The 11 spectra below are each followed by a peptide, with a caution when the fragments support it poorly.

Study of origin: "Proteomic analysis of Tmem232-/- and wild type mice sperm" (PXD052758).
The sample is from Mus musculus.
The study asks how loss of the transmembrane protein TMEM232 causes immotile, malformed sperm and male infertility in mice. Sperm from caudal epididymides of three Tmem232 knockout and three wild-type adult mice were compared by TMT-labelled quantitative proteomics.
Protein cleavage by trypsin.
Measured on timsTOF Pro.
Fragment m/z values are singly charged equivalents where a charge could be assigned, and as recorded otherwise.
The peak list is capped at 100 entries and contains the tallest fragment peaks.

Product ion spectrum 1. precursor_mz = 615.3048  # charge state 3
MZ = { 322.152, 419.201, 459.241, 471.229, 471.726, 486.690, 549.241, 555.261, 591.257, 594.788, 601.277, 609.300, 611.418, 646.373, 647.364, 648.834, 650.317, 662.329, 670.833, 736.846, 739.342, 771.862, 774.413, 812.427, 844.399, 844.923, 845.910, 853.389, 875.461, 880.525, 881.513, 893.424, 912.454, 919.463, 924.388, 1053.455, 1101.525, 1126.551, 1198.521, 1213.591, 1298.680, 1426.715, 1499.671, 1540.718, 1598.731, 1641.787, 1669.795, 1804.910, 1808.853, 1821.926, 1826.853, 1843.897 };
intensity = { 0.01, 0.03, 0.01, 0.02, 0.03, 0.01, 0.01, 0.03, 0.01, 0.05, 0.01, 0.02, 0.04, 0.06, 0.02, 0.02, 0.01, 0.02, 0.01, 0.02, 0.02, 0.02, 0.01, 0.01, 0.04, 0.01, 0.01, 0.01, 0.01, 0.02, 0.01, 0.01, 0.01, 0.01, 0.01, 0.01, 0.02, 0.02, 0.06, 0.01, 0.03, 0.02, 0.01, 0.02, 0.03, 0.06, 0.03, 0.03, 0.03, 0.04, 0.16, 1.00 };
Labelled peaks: b3 (419.201) | y4-NH3 (459.241) | b10-NH3 2+ (591.257) | prec-H2O 3+ (609.300) | y6 (646.373) | y12 2+ (648.834) | b6 (774.413) | y15 2+ (844.399) | y9 (919.463) | y10-NH3 (1053.455) | b10 (1198.521) | b13 (1499.671) | y14 (1540.718) | b14 (1598.731) | a15 (1641.787) | b15 (1669.795) | prec (1843.897)
Peptide: RFDEILEASDGIMVAR + a sodium ion in place of a proton (+21.982 Da) (site open)
Est. probability: 0.90
Could also be: none close

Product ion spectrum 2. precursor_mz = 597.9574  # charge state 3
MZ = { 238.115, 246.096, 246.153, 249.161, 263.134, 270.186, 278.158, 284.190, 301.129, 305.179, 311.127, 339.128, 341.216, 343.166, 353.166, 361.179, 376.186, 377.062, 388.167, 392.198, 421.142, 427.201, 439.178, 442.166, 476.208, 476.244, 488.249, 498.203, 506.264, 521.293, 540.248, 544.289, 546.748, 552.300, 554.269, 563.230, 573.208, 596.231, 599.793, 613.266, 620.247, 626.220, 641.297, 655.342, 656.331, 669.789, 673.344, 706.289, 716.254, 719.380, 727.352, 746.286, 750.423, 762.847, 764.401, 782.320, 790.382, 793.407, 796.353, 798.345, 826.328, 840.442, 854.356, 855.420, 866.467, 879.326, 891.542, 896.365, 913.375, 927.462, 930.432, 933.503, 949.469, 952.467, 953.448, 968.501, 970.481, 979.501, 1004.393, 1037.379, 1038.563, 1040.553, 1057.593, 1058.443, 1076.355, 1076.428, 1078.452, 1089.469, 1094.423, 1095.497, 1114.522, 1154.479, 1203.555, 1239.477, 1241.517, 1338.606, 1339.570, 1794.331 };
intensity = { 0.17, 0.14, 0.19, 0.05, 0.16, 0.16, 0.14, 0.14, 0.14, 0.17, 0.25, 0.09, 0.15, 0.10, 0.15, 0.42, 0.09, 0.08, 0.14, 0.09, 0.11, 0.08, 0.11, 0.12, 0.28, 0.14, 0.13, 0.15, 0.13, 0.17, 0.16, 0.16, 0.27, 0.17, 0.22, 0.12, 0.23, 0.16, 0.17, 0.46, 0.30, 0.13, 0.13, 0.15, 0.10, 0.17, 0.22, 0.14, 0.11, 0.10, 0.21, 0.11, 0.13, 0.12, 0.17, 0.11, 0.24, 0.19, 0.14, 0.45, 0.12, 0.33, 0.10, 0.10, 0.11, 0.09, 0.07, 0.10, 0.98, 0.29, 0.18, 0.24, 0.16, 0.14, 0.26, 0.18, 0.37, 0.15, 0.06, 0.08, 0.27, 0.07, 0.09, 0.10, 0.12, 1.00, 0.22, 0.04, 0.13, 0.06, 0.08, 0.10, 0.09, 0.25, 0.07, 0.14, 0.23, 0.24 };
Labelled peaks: y2 (246.153) | b3 (270.186) | b4 (341.216) | y3-H2O (343.166) | y3 (361.179) | y4 (476.208) | y5-NH3 (596.231) | y5 (613.266) | y10 2+ (620.247) | y11 2+ (669.789) | y7 (798.345) | y8-NH3 (896.365) | y8 (913.375) | y9-H2O (1058.443) | y9 (1076.428)
Peptide: LVGAIVYYDGQHN[Deamidated]DAR
Est. probability: 0.99
Could also be: none close
Share of listed intensity explained: 29% | Bonds covered: 11 of 15

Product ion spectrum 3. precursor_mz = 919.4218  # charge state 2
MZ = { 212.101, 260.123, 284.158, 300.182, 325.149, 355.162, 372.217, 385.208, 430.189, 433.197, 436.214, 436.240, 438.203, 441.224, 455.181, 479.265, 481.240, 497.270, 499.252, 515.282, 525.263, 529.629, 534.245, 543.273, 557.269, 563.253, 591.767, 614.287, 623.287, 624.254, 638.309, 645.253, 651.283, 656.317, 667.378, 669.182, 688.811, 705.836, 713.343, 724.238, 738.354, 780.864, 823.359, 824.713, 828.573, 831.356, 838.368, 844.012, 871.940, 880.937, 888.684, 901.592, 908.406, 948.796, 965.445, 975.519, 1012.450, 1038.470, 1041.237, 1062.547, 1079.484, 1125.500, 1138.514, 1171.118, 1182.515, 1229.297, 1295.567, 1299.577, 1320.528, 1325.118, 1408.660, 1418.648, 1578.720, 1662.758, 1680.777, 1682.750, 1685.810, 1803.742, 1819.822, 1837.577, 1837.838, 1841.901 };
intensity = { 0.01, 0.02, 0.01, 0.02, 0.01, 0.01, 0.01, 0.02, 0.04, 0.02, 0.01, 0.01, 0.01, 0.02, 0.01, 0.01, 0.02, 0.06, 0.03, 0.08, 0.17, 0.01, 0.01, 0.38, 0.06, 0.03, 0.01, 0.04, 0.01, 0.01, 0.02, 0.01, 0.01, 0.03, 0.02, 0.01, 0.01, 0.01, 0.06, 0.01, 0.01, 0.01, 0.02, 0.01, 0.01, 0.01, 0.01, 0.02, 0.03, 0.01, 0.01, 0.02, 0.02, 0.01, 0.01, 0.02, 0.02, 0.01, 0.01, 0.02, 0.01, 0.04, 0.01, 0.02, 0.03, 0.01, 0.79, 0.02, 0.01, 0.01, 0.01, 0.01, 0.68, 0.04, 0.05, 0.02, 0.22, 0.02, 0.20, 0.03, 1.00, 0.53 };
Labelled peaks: b3 (260.123) | int P[Oxidation]GL (284.158) | int GPP[Oxidation]G (325.149) | b4-H2O (355.162) | int TP[Oxidation]GL (385.208) | b5 (430.189) | a6 (515.282) | b6-H2O (525.263) | b6 (543.273) | y5 (557.269) | y11 2+ (563.253) | y12 2+ (591.767) | y6 (614.287) | b7-H2O (638.309) | b7 (656.317) | b8 (713.343) | y16-H2O 2+ (780.864) | y10 (1012.450) | y11 (1125.500) | y12 (1182.515) | y13 (1295.567) | y14 (1408.660) | y16 (1578.720) | y17-NH3 (1662.758) | prec (1837.838)
Peptide: TGTP[Oxidation]GLP[Oxidation]GP[Oxidation]P[Oxidation]GPMGPP[Oxidation]GDR
Est. probability: 0.25
Could also be: TGTP[Oxidation]GLP[Oxidation]GP[Oxidation]PGPM[Oxidation]GPP[Oxidation]GDR (0.05)
Localization is not certain.

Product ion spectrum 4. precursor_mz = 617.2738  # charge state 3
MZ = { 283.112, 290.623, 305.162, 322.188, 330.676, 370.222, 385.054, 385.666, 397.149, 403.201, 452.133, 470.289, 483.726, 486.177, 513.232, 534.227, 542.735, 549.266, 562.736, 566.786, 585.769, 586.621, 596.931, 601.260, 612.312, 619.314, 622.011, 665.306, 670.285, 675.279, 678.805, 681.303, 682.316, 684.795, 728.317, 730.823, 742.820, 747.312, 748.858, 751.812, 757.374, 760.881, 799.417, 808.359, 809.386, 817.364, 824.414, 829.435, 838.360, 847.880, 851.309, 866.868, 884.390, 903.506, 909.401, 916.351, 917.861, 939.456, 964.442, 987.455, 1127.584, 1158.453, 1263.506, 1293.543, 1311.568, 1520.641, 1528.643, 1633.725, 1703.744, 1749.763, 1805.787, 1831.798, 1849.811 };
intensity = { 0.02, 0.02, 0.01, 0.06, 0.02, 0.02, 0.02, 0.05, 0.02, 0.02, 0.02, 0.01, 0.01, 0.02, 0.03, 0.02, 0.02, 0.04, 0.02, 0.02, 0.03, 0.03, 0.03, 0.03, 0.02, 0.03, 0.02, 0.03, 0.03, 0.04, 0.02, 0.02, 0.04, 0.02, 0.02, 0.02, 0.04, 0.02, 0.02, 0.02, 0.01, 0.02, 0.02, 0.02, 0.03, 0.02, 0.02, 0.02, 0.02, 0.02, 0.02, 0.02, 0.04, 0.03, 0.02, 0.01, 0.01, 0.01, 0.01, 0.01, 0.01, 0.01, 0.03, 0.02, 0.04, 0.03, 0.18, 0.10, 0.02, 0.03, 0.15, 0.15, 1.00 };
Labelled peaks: y2-NH3 (305.162) | y2 (322.188) | b8 2+ (483.726) | b12-NH3 2+ (670.285) | b12 2+ (678.805) | y6 (682.316) | y13-H2O 2+ (751.812) | y14-H2O 2+ (808.359) | y14 2+ (817.364) | b15 2+ (838.360) | y8 (884.390) | y11 (1263.506) | y13 (1520.641) | b14 (1528.643) | y14 (1633.725) | prec (1849.811)
Peptide: TDLEKDIISDTSGDFR and a calcium ion in place of two protons (+37.947 Da), position not fixed by the fragments
Est. probability: 0.90
Could also be: none close

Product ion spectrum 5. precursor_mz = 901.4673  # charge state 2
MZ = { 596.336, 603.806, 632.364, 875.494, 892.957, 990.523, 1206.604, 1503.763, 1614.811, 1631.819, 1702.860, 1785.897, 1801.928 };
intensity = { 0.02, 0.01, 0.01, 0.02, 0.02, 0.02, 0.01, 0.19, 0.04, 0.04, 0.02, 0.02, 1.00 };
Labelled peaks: b6 (596.336) | y11 2+ (603.806) | y6 (632.364) | y8 (875.494) | prec-NH3 2+ (892.957) | y9 (990.523) | y11 (1206.604) | y14 (1503.763) | y15-NH3 (1614.811) | y15 (1631.819) | y16 (1702.860) | prec (1801.928)
Peptide: VAQPSITDN[Deamidated]KDGTVTVR
Est. probability: 0.90
Could also be: none close
Share of listed intensity explained: 99% | Bonds covered: 7 of 16

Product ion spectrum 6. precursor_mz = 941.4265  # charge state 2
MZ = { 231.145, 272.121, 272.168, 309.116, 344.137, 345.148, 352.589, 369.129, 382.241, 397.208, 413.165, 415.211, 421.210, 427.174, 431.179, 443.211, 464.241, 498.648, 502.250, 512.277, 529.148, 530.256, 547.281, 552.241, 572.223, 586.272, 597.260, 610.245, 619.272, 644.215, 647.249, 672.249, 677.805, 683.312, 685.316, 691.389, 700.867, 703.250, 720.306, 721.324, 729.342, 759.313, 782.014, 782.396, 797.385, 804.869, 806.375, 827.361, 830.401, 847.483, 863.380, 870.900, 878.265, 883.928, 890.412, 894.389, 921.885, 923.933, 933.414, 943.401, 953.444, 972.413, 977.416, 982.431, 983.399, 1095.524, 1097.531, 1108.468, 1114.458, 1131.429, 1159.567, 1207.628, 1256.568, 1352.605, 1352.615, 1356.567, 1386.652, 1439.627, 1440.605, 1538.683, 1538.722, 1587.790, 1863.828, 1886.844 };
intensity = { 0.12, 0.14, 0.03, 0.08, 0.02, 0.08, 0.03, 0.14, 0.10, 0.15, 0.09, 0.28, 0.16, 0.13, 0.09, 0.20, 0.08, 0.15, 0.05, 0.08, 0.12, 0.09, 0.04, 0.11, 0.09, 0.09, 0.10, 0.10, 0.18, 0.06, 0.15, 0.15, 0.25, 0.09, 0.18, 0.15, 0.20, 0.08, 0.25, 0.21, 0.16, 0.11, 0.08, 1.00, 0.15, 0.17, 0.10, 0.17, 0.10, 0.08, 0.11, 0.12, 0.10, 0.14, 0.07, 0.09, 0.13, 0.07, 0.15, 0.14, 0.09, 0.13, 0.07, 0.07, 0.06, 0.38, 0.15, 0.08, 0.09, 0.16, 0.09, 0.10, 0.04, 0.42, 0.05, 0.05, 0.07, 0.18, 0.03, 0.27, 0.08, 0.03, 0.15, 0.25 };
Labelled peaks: b4 (443.211) | a5 (502.250) | b5 (530.256) | y10-H2O 2+ (619.272) | y6 (782.396) | y14 2+ (827.361) | y9 (1095.524) | y11 (1352.605) | y12 (1439.627) | y13 (1538.722)
Peptide: EVN[Deamidated]VSPC[Carbamidomethyl]PTDPC[Carbamidomethyl]QLHK
Est. probability: 0.75
Could also be: none close

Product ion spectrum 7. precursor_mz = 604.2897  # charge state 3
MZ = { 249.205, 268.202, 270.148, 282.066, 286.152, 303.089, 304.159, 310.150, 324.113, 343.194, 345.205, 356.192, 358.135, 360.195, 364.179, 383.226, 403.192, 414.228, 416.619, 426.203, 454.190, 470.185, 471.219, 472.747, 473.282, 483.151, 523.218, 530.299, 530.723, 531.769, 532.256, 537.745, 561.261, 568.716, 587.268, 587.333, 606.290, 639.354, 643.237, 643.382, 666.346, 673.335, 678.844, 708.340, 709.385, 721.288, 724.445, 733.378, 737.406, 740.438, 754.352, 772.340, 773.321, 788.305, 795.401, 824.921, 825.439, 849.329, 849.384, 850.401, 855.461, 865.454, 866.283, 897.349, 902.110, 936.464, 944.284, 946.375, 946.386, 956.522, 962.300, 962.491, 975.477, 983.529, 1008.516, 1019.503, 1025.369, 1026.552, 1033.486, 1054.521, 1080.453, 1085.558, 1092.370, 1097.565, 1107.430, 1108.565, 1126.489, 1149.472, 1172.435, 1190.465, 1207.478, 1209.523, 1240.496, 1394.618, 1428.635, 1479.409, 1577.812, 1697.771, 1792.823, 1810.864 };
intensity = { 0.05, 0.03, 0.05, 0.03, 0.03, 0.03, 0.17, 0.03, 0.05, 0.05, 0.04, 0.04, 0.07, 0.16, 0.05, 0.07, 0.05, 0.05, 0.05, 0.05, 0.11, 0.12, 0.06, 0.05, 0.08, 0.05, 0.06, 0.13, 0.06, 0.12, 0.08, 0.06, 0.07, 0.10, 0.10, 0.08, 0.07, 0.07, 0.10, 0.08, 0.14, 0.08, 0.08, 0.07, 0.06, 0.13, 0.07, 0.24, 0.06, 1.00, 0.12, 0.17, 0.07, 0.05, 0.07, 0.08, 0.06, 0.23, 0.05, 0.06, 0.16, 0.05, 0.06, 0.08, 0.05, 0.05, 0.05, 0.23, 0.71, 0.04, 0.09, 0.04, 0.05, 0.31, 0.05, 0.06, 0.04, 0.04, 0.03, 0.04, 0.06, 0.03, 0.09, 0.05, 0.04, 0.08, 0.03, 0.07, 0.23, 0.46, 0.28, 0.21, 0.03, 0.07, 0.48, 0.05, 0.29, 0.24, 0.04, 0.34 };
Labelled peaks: nothing assigned
Peptide: none found

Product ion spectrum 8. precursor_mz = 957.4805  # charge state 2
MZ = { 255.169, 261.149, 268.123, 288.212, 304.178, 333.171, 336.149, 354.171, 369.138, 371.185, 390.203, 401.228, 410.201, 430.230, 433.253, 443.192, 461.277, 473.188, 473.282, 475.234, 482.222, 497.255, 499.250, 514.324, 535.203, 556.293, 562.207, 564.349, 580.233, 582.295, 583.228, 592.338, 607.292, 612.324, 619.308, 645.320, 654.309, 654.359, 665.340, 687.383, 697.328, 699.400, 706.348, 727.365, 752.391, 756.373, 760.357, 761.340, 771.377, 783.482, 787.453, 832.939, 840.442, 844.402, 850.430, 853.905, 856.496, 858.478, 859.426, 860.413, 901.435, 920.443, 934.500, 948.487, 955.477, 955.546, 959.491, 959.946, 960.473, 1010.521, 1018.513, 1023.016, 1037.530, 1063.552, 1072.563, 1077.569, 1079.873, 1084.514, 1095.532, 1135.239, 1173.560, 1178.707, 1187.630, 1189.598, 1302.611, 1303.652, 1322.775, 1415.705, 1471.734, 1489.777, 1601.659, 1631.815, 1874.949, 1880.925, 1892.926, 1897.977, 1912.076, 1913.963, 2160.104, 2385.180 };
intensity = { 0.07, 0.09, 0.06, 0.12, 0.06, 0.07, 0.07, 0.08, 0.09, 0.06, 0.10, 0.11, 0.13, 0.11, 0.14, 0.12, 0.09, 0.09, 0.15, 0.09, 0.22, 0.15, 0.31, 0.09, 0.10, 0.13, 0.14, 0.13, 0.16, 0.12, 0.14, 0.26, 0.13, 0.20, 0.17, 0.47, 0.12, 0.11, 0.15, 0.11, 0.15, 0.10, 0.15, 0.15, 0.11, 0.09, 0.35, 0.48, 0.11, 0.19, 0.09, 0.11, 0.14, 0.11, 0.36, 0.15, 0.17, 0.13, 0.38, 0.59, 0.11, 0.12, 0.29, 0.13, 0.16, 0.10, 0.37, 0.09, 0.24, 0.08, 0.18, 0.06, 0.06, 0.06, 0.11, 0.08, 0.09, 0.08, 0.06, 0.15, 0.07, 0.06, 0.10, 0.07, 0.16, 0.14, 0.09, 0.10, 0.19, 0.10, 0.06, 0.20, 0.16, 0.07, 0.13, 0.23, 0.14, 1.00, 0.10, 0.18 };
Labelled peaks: b4-NH3 (482.222) | b4 (499.250) | b5 (612.324) | b6 (727.365) | y6 (761.340) | y7 (860.413) | prec-H2O 2+ (948.487) | b8 (955.477) | y8 (959.491) | b9-NH3 (1037.530) | y9 (1072.563) | y11 (1302.611) | y12 (1415.705)
Peptide: LQQELDDLVVDLDNQ[Deamidated]R
Est. probability: 0.40
Could also be: LQQELDDLVVDLDN[Deamidated]QR (0.35)
Localization is not certain.

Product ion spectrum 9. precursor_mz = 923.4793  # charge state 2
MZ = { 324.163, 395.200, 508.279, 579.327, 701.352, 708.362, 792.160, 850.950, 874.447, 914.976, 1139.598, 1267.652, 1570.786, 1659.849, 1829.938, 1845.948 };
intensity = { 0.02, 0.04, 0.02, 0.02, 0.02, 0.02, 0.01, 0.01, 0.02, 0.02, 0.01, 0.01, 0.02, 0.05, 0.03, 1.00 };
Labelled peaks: b3 (324.163) | b4 (395.200) | b5 (508.279) | b6 (579.327) | prec-NH3 2+ (914.976) | y12 (1267.652) | b16 (1570.786) | y16 (1659.849)
Peptide: VSHALAEGLGVIAC[Carbamidomethyl]IGEK with a sodium ion in place of a proton (+21.982 Da) (unlocalised)
Est. probability: 0.40
Could also be: none close

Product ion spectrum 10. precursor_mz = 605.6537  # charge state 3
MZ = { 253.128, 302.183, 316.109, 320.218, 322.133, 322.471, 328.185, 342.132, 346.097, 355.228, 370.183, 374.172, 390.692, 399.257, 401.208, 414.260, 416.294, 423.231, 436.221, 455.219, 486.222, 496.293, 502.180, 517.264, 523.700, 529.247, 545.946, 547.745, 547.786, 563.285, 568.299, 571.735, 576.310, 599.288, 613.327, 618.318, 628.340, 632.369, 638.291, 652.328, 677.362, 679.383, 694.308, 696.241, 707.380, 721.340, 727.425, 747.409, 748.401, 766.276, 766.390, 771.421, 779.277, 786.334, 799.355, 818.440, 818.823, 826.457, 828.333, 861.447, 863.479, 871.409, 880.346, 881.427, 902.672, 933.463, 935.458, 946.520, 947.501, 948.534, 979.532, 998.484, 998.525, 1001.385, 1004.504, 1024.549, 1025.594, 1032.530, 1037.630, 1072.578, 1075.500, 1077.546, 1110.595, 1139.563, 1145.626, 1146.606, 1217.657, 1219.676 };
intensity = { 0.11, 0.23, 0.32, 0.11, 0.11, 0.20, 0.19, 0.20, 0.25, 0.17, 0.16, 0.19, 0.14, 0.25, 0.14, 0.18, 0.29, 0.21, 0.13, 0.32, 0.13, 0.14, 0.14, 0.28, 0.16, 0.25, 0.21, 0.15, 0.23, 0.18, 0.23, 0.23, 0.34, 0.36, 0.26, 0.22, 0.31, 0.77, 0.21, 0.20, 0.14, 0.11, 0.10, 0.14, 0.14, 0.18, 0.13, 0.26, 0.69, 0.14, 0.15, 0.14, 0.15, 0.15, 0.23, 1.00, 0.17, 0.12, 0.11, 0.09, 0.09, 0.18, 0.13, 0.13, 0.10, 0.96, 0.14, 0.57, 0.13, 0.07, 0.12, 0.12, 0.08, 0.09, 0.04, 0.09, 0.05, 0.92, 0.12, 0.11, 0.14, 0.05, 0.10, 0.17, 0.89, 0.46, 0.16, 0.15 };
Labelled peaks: int LVD (328.185) | y7-NH3 2+ (401.208) | y3 (416.294) | b5 (486.222) | y5 (632.369) | b7-H2O (652.328) | y6 (747.409) | y7 (818.440) | y8 (933.463) | y9 (1032.530) | y10 (1145.626)
Peptide: GLADELALVDADTN[Deamidated]KLR
Est. probability: 0.95
Could also be: none close
Share of listed intensity explained: 29% | Bonds covered: 8 of 16

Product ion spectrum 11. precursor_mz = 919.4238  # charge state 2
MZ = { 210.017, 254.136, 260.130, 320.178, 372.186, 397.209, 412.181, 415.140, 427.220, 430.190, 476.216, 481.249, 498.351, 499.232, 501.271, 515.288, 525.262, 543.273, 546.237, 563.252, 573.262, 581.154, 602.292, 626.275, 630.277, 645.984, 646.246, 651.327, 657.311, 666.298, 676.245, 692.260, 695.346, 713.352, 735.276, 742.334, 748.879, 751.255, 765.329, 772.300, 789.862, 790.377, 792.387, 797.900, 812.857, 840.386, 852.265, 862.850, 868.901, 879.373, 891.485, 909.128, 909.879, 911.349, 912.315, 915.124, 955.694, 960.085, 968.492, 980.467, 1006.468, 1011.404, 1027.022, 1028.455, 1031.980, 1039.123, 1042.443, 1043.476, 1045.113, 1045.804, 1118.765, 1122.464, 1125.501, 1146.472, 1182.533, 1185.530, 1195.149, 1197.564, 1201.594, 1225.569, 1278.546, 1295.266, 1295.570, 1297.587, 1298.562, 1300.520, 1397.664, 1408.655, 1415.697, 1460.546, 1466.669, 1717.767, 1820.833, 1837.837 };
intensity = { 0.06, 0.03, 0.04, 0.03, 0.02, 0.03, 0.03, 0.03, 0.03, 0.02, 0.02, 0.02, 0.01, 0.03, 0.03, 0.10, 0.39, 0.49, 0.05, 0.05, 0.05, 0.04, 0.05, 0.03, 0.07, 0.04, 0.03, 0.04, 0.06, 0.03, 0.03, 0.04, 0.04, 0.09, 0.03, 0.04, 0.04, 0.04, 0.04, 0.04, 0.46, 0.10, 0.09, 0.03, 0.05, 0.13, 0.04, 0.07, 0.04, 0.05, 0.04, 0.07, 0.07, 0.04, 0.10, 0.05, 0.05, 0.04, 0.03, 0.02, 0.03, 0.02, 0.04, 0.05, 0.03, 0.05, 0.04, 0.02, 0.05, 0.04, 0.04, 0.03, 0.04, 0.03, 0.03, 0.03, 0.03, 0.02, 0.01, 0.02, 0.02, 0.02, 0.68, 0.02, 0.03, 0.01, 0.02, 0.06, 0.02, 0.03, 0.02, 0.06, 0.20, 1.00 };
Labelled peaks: int P[Oxidation]GLP[Oxidation] (397.209) | b5-H2O (412.181) | b5 (430.190) | b6-H2O (525.262) | b6 (543.273) | y11 2+ (563.252) | y5 (573.262) | y6 (630.277) | b8-H2O (695.346) | b8 (713.352) | y16 2+ (789.862) | b9-H2O (792.387) | y17 2+ (840.386) | y18 2+ (868.901) | b11 (980.467) | y10-NH3 (1011.404) | y10 (1028.455) | y11 (1125.501) | y12 (1182.533) | y13-NH3 (1278.546) | y13 (1295.570) | y14 (1408.655) | prec (1837.837)
Peptide: TGTP[Oxidation]GLP[Oxidation]GPP[Oxidation]GPMGP[Oxidation]P[Oxidation]GDR
Est. probability: 0.65
Could also be: none close